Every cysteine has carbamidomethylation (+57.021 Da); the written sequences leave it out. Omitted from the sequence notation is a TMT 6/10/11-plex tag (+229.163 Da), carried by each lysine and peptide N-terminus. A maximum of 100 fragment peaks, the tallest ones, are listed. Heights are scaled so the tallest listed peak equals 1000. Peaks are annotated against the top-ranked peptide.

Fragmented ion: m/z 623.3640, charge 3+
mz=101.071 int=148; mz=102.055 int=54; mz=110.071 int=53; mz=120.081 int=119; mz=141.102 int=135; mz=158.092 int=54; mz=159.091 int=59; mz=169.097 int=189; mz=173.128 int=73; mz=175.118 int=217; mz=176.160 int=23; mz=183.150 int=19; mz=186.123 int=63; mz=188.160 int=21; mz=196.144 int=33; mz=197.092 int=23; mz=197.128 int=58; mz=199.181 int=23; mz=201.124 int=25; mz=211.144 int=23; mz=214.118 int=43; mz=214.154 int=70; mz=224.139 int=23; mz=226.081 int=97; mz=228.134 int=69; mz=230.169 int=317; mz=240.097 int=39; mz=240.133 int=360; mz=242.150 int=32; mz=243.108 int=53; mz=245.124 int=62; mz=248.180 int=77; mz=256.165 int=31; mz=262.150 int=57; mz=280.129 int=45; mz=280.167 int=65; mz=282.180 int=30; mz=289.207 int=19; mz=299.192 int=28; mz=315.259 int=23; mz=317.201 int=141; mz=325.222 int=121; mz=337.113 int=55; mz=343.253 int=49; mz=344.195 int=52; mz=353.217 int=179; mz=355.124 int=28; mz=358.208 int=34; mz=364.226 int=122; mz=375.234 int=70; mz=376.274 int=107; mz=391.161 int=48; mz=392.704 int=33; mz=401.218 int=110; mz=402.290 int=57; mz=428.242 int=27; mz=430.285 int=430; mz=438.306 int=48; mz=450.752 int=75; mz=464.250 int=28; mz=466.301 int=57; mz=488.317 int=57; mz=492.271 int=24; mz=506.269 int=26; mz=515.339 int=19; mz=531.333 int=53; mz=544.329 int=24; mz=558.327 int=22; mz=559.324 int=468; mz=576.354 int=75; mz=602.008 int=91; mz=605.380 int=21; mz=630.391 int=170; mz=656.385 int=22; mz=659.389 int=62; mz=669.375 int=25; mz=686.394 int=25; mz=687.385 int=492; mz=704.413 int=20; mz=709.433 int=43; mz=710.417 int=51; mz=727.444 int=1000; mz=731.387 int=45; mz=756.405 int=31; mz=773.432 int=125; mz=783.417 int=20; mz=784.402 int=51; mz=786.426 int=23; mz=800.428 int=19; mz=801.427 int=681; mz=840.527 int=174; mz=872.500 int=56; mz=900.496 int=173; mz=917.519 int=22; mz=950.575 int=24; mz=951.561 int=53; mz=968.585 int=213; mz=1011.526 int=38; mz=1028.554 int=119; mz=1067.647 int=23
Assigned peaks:
y1: 175.118
y2: 262.150
y3: 375.234
y4: 488.317
y6: 630.391
y7: 727.444
y7(2+): 364.226
y8: 840.527
y9: 968.585
y10: 1067.647
b1: 317.201
b2: 430.285
b3: 559.324
b4: 687.385
b5: 801.427
b6: 900.496
b7: 1028.554
y1-17: 158.092
y2-17: 245.124
y3-17: 358.208
y7-18: 709.433
y7-17: 710.417
y9-18: 950.575
y9-17: 951.561
b4-18: 669.375
b5-18: 783.417
b5-17: 784.402
b7-17: 1011.526
a1: 289.207
a2: 402.290
a3: 531.333
a4: 659.389
a5: 773.432
a6: 872.500
int PA-28: 141.102
int PA: 169.097
int LS-28: 173.128
int LP-28: 183.150
int NV-28: 186.123
int LS: 201.124
int LP: 211.144
int NV: 214.118
int QL-28: 214.154
int VQ: 228.134
int PAA: 240.133
int QL: 242.150
int QN: 243.108
int AAL: 256.165
int LPA: 282.180
int LPAA: 353.217
int PAALL: 466.301
imm(Q): 101.071
imm(E): 102.055
cleaved tag: 230.169
Candidate: SLEQNVQLPAALLSR (99%)
Molecular formula: C79[13C]4H143N22[15N]O25
Error: -1.5 ppm
Matched intensity: 78%
Bonds covered: 13 of 14
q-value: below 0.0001
Observed mass: 1867.070 Da
Order not shown by the fragments: none

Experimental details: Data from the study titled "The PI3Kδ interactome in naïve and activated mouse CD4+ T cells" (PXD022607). The sample was prepared from Mus musculus. The proteins were cleaved with trypsin. Which instrument and fragmentation? Q Exactive Plus and HCD.